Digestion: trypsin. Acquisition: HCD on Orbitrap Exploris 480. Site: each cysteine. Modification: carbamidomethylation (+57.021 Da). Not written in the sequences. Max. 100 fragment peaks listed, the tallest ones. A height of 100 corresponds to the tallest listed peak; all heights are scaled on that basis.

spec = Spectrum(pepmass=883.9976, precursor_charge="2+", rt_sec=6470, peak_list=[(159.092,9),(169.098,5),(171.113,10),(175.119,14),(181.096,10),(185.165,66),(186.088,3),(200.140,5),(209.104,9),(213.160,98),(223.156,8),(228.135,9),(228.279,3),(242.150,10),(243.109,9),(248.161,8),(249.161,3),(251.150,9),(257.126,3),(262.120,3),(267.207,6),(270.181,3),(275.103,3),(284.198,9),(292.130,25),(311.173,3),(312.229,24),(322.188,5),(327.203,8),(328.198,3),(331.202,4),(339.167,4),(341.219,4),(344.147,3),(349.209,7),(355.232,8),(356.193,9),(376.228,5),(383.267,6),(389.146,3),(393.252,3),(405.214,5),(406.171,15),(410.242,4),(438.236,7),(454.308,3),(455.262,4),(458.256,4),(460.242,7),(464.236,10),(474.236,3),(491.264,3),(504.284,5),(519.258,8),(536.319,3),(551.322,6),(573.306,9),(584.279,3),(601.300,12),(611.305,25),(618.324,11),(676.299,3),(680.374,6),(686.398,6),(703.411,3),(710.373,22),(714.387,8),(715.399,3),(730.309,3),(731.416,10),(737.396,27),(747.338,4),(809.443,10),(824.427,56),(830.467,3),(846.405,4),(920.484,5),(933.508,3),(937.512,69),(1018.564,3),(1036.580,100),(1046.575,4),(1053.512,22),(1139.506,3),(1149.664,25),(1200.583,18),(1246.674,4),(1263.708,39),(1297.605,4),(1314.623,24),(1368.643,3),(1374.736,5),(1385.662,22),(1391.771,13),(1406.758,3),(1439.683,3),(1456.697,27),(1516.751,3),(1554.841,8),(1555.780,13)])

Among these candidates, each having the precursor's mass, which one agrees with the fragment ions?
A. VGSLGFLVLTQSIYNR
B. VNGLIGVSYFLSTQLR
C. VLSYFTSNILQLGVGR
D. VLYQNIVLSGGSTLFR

The peptide is VLYQNIVLSGGSTLFR (D).

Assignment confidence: 0.99
Ions assigned: y10 at 1036.58 | b2 at 213.16 | y9 at 937.51 | a2 at 185.17 | y8 at 824.43 | y12 at 1263.71 | y7 at 737.40 | int. YQ at 292.13 | y11 at 1149.66 | int. YQN at 406.17 | y1 at 175.12 | y13 at 1391.77 | b5-NH3 at 601.30 | b5 at 618.32 | b6 at 731.42 | int. QNI at 356.19 | int. NI at 228.14 | int. QN at 243.11 | int. LYQN at 519.26 | y14 at 1554.84 | int. NIV at 327.20 | b6-NH3 at 714.39 | y6 at 680.37 | int. LYQ at 405.21 | int. NI-CO at 200.14 | y13-NH3 at 1374.74 | b4 at 504.28 | b3 at 376.23 | y9-NH3 at 920.48 | y2 at 322.19 | int. QNIV at 455.26 | y12-NH3 at 1246.67 | y4 at 536.32 | y10-H2O at 1018.56 | a6 at 703.41
Looks chimeric with: VLVAANFDEVVFDTTK, 2+, precursor 884.46. Ions: y2 at 248.16 | b3 at 312.23 | y3 at 349.21 | b4 at 383.27 | y4 at 464.24 | y5 at 611.31 | y6 at 710.37 | y7 at 809.44 | y9 at 1053.51 | y10 at 1200.58 | y11 at 1314.62 | y12 at 1385.66 | y13 at 1456.70